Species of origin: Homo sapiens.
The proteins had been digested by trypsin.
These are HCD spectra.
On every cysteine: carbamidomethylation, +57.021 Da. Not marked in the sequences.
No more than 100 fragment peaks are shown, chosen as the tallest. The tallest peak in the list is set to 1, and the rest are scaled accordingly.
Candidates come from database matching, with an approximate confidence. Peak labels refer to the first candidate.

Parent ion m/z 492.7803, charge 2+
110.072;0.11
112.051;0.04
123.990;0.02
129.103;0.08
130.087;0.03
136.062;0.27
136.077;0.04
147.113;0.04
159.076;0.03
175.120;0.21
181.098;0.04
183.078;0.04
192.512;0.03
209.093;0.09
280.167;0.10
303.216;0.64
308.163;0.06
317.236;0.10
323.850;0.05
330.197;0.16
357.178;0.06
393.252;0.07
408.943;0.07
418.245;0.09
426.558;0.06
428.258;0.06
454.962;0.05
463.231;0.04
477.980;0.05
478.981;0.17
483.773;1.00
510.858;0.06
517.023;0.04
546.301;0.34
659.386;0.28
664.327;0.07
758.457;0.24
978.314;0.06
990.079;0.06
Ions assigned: prec-H2O^2 483.773 | y2 303.216 | y4 546.301 | y5 659.386 | y6 758.457 | y1 175.120 | y5^2 330.197 | b2-H2O 209.093 | y3 418.245 | b6-H2O 664.327 | int LQD 357.178 | y7^2 428.258 | b3-H2O 308.163
Best match: EPVLQDKR (prob. 99%)
Modified residues: none | Calculated monoisotopic mass: 983.5400 Da | Intensity explained: 65% | Bonds covered: 7 of 7 | Order not fixed by the main ion series: none